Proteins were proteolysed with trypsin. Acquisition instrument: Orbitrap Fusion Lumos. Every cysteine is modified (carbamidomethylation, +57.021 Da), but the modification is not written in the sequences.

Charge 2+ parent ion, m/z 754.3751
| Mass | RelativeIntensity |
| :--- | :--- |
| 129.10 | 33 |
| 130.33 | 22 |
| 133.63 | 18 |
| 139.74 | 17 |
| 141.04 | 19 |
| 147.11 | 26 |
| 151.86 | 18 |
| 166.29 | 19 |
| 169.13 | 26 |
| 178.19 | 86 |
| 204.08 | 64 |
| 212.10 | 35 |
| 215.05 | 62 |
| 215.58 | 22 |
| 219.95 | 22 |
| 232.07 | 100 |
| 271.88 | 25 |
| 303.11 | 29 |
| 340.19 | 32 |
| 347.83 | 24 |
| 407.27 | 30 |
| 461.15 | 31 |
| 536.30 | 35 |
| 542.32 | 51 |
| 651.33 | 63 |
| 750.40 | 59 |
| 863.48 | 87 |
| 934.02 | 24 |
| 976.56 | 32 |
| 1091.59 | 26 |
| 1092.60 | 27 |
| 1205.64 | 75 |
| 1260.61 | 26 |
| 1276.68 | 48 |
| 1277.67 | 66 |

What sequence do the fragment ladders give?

The precursor at m/z 754.3751, charge 2+, has a neutral mass of 1506.736 Da.

Starting from water plus a proton (19.018), the y series reads from the C-terminus:
y1 147.11: +128.09 = K
y3 407.27: +260.16 = a mass that would fit F + L/I
y4 536.30: +129.03 = E
y5 651.33: +115.03 = D
y6 750.40: +99.07 = V
y7 863.48: +113.08 = L/I
y8 976.56: +113.08 = L/I
y9 1091.59: +115.03 = D
y10 1205.64: +114.05 = N
y11 1276.68: +71.04 = A
Last y ion to whole peptide (MH+): 231.06 = a mass that would fit A + C(+57.02)

b-ion ladder, read starting at the N-terminus, from a single proton (1.007):
b2 232.07: +231.06 = a mass that would fit A + C(+57.02)
b3 303.11: +71.04 = A

Putting the steps together: <gap 231.06>ANDLLVDE<gap 260.16>K. This is not a full sequence. L stands for leucine or isoleucine, which have the same mass.

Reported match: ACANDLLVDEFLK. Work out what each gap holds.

Gap 231.06 -> AC(cam) (231.068)
Gap 260.16 -> FL (260.152)
The whole peptide comes to 1506.739 Da, against 1506.736 measured.

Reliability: 99%
Peak identities: y1-H2O = 129.10 | y1 = 147.11 | a2 = 204.08 | b2 = 232.07 | b3 = 303.11 | y3 = 407.27 | CAND internal = 461.15 | y4 = 536.30 | y5 = 651.33 | y6 = 750.40 | y7 = 863.48 | y8 = 976.56 | y9 = 1091.59 | y9 iso1 = 1092.60 | y10 = 1205.64 | y11 = 1276.68